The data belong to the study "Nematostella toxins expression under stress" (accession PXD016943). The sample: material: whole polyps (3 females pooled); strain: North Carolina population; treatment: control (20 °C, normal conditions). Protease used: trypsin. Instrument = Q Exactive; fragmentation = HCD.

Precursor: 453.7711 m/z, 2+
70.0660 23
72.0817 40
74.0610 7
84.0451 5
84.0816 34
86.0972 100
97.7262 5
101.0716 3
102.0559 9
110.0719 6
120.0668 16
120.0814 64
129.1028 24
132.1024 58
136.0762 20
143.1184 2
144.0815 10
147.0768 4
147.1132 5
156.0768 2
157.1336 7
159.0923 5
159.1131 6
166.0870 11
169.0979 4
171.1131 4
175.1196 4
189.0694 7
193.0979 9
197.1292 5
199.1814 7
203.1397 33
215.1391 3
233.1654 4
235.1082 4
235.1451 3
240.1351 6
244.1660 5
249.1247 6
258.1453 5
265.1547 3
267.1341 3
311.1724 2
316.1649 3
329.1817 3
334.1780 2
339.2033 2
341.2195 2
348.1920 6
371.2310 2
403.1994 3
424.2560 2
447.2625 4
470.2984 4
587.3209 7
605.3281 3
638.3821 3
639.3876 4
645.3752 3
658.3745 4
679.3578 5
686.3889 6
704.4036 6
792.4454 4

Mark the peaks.
132.1024 y1+ +L, 203.1397 y2+ +A, 258.1453 b2+ +EK, 371.2310 b3+ +L, 605.3281 b5+ +AY, 704.4036 b6+ +V, 447.2625 y4-H2O+, 240.1351 b2-H2O+, 424.2560 b4-H2O+, 587.3209 b5-H2O+, 686.3889 b6-H2O+, 102.0559 a1+, 143.1184 int. VA-CO, 171.1131 int. VA, 235.1082 int. AY, 334.1780 int. AYV, 348.1920 int. LAY, 72.0817 immonium V, 84.0451 immonium E-H2O, 84.0816 immonium K-NH3, 86.0972 immonium L/I, 136.0762 immonium Y

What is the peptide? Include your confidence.
EKLAYVAL
Est. probability: 0.95
Competing matches: -

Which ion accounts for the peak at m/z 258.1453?
Ion: b2+. m/z: 258.1453. Corresponds to the first 2 residues (EK), charge 1+.

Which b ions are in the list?
b2, b3, b5 and b6.

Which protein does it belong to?
Actin (NEMVEDRAFT_v1g169611, A7SEB1), residues 214 to 221.

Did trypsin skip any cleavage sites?
The missed-cleavage count is 1, with no cut after K2.